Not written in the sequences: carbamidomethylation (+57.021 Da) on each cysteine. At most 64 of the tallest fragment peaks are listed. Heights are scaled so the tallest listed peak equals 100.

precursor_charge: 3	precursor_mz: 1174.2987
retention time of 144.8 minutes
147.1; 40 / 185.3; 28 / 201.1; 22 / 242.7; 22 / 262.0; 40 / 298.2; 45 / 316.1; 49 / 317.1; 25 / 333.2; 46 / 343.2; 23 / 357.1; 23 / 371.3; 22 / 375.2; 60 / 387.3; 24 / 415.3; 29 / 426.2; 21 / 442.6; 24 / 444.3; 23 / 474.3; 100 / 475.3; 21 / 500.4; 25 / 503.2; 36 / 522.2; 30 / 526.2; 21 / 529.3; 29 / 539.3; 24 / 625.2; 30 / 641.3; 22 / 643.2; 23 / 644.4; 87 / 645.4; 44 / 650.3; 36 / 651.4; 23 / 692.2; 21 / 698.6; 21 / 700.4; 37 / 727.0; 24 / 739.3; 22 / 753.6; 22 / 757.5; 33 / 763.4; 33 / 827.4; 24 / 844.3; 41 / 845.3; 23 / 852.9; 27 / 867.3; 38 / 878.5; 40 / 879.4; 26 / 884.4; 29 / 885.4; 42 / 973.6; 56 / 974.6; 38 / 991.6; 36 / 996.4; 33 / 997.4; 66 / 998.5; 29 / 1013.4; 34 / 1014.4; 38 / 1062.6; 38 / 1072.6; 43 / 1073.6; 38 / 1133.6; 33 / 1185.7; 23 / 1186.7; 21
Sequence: VSEVLDNQQPVIDNITTNINQIVESIGIVIDK
Confidence: 99%
Modified residues: none
Elemental formula: C153H258N40O54
Calculated mass: 3519.8672 Da
Precursor mass error: +2.0 ppm
Share of listed intensity explained: 41%
Bond coverage: 15 of 31
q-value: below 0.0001
Order taken from the database: V1-E3, L5-D6, N7-Q8, P10-T16, T17-Q21, E24-S25, G27-I28
Annotation: 474.3 is y4, 644.4 is y6, 375.2 is y3, 973.6 is y9, 316.1 is b3, 645.4 is y6 isotope, 1072.6 is y10, 885.4 is b8, 147.1 is y1, 262.0 is y2, 878.5 is y16^2+, 974.6 is y9 isotope, 1013.4 is b9, 996.4 is b9-NH3, 757.5 is y7, 415.3 is b4, 1185.7 is y11, 643.2 is b6, 739.3 is b7-H2O, 475.3 is y4 isotope, 1186.7 is y11 isotope

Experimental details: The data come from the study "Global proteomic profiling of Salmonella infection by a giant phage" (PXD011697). Sample conditions: organism: Salmonella enterica serovar Typhimurium; material: cells; medium: M9CA medium with glucose. Protease used: trypsin. Which instrument? Orbitrap Fusion Lumos. The fragment scans are low resolution (about ±0.5 m/z).